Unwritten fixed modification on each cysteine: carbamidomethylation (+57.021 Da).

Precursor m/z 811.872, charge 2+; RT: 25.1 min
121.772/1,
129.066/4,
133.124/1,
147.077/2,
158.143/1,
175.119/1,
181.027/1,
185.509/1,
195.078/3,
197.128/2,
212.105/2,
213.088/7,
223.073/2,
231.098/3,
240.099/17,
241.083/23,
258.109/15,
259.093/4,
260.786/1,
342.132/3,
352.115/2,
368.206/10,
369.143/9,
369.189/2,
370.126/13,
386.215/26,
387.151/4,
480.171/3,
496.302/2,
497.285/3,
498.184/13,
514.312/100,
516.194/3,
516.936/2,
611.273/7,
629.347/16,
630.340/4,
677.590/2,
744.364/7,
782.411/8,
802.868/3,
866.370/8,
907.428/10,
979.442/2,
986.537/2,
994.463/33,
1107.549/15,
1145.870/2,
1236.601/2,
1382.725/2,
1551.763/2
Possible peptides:
#1 EEEQLSYDDPNRK (0.85)
#2 EEQELSYDDPNRK (0.15)
Chemical formula: C67H103N19O28
Calculated monoisotopic mass: 1621.7220 Da
Source protein: Intraflagellar transport protein 70A (IFT70A, Q86WT1)
Position in protein: 527-539
Neutral mass: 1621.729 Da
Fragment assignments (first sequence):
121.772/1 <n/a>,
129.066/4 <n/a>,
133.124/1 <n/a>,
147.077/2 <n/a>,
158.143/1 <n/a>,
175.119/1 <n/a>,
181.027/1 <n/a>,
185.509/1 <n/a>,
195.078/3 <n/a>,
197.128/2 <n/a>,
212.105/2 <int(PN)>,
213.088/7 <int(DP)>,
223.073/2 <n/a>,
231.098/3 <a2>,
240.099/17 <int(EQ-18)>,
241.083/23 <b2-18>,
258.109/15 <int(EQ)>,
259.093/4 <b2>,
260.786/1 <n/a>,
342.132/3 <n/a>,
352.115/2 <n/a>,
368.206/10 <int(PNR)>,
369.143/9 <int(EEQ-18)>,
369.189/2 <n/a>,
370.126/13 <b3-18>,
386.215/26 <n/a>,
387.151/4 <int(EEQ)>,
480.171/3 <n/a>,
496.302/2 <y4-18>,
497.285/3 <y4-17>,
498.184/13 <b4-18>,
514.312/100 <y4>,
516.194/3 <b4>,
516.936/2 <n/a>,
611.273/7 <b5-18>,
629.347/16 <n/a>,
630.340/4 <n/a>,
677.590/2 <n/a>,
744.364/7 <y6>,
782.411/8 <n/a>,
802.868/3 <prec-18^2+>,
866.370/8 <n/a>,
907.428/10 <y7>,
979.442/2 <n/a>,
986.537/2 <n/a>,
994.463/33 <y8>,
1107.549/15 <y9>,
1145.870/2 <n/a>,
1236.601/2 <n/a>,
1382.725/2 <n/a>,
1551.763/2 <n/a>

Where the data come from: Sample from Homo sapiens. The proteins underwent trypsin digestion. The spectra were recorded with HCD fragmentation.